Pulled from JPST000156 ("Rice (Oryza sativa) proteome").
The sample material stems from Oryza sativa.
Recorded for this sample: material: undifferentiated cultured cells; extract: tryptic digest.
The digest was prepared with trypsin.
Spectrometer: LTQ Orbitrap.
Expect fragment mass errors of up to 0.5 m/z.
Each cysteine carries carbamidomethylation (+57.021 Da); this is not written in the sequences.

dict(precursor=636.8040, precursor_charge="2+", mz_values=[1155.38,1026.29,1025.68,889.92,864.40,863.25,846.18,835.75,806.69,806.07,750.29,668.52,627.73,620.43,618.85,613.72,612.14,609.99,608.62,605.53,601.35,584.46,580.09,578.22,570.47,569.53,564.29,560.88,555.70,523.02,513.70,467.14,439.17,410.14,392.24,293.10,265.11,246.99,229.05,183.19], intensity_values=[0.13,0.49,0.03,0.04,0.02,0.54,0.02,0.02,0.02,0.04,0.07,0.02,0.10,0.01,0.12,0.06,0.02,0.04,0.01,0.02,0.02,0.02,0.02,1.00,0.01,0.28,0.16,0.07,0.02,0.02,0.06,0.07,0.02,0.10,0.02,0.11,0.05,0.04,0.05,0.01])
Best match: SNQHPWIYEV, 0.99
Formula: C59H81N15O17
Calculated mass: 1271.5935 Da
Precursor mass error: -0.0 ppm
Share of listed intensity explained: 79%
Cleavages seen: 6 of 9
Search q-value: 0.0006
Protein: Nucleoside diphosphate kinase (Os10g0563700, A3C7D3)
Position in protein: 142-151
Organism: Oryza sativa
Measured neutral mass: 1271.593 Da
Explained peaks:
* 246.99 = y2 +EV
* 410.14 = y3 +Y
* 467.14 = b4
* 564.29 = b5 +P
* 750.29 = b6 +W
* 863.25 = b7 +I
* 1026.29 = b8 +Y
* 513.70 = b8^2+
* 1155.38 = b9 +E
* 578.22 = b9^2+
* 229.05 = y2-18
* 392.24 = y3-18
* 569.53 = b9-18^2+ or b9-17^2+
* 627.73 = parent-18^2+
* 864.40 = b7 isotope